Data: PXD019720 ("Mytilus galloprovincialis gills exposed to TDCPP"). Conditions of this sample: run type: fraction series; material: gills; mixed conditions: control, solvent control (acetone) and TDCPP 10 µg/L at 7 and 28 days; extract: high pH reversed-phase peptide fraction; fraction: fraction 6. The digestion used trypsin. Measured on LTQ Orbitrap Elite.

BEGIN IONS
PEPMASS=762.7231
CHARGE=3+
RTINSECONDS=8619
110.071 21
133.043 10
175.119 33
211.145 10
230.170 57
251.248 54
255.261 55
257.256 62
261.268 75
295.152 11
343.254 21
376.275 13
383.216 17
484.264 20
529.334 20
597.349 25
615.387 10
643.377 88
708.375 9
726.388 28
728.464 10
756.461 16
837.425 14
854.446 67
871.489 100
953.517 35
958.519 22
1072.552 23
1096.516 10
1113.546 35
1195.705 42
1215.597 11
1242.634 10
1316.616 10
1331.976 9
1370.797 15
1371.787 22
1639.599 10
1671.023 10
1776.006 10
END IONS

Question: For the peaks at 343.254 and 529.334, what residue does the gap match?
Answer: Gap 186.080: tryptophan (W), residue mass 186.079.

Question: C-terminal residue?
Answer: R, that is, arginine.

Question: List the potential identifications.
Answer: (tmt)-LWNLDSNTC(cam)VQEITAHR, probability 99%

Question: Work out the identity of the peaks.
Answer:
mz,ion
110.071,immonium H
133.043,immonium C(cam)
175.119,y_1
230.170,cleaved tag
295.152,y_2-NH3
343.254,b_1
383.216,y_3
484.264,y_4
529.334,b_2
597.349,y_5
615.387,a_3
643.377,b_3
708.375,y_6-H2O
726.388,y_6
728.464,a_4
756.461,b_4
837.425,y_7-NH3
854.446,y_7
871.489,b_5
953.517,y_8
958.519,b_6
1072.552,b_7
1096.516,y_9-NH3
1113.546,y_9
1316.616,b_9-NH3

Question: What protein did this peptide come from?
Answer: Striatin 1/3/4 (MGAL_10B040147, A0A8B6GH05), residues 745 to 761.

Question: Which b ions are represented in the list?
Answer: b1, b2, b3, b4, b5, b6 and b7.